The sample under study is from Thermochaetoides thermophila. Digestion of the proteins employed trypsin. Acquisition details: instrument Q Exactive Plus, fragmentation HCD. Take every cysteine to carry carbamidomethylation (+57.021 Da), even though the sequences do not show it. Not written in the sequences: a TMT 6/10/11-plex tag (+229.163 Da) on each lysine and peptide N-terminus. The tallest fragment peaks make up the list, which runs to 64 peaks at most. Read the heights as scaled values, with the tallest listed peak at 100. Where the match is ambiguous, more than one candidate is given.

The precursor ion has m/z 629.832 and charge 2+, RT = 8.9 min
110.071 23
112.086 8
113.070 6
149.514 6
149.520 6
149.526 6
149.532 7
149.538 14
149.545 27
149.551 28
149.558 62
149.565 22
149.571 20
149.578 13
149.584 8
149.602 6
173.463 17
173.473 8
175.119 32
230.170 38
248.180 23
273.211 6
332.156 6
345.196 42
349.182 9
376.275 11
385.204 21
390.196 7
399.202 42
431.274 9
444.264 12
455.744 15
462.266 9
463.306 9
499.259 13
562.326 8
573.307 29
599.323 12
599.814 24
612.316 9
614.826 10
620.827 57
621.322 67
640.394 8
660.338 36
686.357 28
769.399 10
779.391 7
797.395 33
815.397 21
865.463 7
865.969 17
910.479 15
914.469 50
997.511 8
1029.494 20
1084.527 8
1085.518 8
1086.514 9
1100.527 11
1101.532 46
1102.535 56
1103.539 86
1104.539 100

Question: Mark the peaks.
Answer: 175.119 = y(1), 349.182 = y(3), 462.266 = y(4), 599.323 = y(5), 686.357 = y(6), 815.397 = y(7), 914.469 = y(8), 345.196 = b(1), 444.264 = b(2), 573.307 = b(3), 660.338 = b(4), 797.395 = b(5), 399.202 = b(5) 2+, 910.479 = b(6), 455.744 = b(6) 2+, 997.511 = b(7), 499.259 = b(7) 2+, 332.156 = y(3)-NH3, 779.391 = b(5)-H2O, 390.196 = b(5)-H2O 2+, 769.399 = a(5), 620.827 = prec-H2O 2+, 621.322 = prec-NH3 2+, 110.071 = Imm-H, 112.086 = Imm-R-NH3, 230.170 = intact tag

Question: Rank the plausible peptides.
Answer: DVESHLSSR
Match confidence: 0.99